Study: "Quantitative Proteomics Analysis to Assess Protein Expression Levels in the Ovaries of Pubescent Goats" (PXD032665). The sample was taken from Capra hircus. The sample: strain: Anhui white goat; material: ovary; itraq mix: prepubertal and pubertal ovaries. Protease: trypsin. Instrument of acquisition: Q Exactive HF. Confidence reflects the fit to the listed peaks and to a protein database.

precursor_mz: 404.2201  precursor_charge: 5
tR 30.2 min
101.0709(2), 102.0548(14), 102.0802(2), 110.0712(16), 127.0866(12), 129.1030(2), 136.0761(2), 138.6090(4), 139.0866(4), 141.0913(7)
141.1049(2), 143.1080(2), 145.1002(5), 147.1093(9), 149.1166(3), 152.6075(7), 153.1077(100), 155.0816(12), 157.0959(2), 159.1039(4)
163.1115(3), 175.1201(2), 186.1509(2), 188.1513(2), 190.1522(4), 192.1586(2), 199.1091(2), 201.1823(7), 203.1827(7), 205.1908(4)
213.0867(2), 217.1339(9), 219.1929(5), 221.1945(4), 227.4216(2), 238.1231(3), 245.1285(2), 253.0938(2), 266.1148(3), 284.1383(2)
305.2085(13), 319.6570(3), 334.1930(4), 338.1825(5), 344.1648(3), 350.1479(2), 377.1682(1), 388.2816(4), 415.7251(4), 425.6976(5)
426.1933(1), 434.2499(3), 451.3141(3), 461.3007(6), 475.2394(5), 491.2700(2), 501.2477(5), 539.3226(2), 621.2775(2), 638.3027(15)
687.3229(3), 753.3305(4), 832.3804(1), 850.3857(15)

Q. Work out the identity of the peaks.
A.
mz,ion
110.0712,immonium H
850.3857,y_6
638.3027,y_4
102.0548,immonium E
501.2477,y_3
338.1825,y_2
425.6976,y_6(2+)
753.3305,y_5
434.2499,b_1
319.6570,y_4(2+)
621.2775,y_4-NH3
136.0761,immonium Y
284.1383,y_6(3+)
350.1479,internal PDH
491.2700,b_2
377.1682,y_5(2+)
832.3804,y_6-H2O

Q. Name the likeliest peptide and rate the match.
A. [+304.2054]-EGPFK[+304.2054]PDHYRY
Match confidence: very strong, 99%

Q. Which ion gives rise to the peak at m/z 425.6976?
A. The peak at m/z 425.6976 is y_6(2+): the last 6 residues (PDHYRY), charge 2+.

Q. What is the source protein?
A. Adenosylhomocysteinase (A0A8C2R8N4), residues 483 to 493 (shared; other genes: 3).

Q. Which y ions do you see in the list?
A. y2, y3, y4, y5 and y6.